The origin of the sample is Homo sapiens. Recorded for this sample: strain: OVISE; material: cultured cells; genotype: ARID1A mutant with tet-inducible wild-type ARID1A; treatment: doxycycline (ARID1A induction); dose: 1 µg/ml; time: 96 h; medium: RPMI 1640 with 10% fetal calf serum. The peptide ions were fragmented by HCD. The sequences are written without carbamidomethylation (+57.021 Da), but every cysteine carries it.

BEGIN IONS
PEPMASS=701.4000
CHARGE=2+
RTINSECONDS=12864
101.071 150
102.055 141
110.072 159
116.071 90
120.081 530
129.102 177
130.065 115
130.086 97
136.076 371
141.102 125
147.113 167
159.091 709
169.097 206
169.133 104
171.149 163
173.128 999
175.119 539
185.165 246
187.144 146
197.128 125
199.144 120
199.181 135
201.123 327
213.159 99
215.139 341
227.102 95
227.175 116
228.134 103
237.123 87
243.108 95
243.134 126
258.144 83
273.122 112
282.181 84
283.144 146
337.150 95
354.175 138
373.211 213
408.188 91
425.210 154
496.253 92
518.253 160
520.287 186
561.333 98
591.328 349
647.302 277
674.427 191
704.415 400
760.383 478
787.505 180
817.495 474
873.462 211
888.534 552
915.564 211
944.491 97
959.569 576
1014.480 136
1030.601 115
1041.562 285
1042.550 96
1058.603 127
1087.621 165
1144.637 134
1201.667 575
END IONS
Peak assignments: {"a2+": 173.13, "y1+": 175.12, "int. LL-CO": 199.18, "b2+": 201.12, "int. LL": 227.18, "int. LGG": 228.13, "int. GGGA": 243.11, "b3+": 258.14, "b5-H2O+": 354.18, "b6-H2O+": 425.21, "b7-H2O+": 496.25, "y4+": 520.29, "y5+": 591.33, "y6+": 704.42, "y7+": 817.50, "y8+": 888.53, "y9+": 959.57, "y10+": 1030.60, "y11+": 1087.62, "y12+": 1144.64, "y13+": 1201.67}
Top hit: SLGGGAAALLATMLR [secure]
Modifications: none | Elemental formula: C60H108N18O18S | Theoretical neutral mass: 1400.7810 Da | Precursor mass error: +3.2 ppm | Bonds covered: 11 of 14 | Protein match: Diacylglycerol lipase-beta (DAGLB, Q8NCG7) | Location: 443-457 | Measured neutral mass: 1400.785 Da | Residues whose order the peaks leave open: S1-L2, T12-L14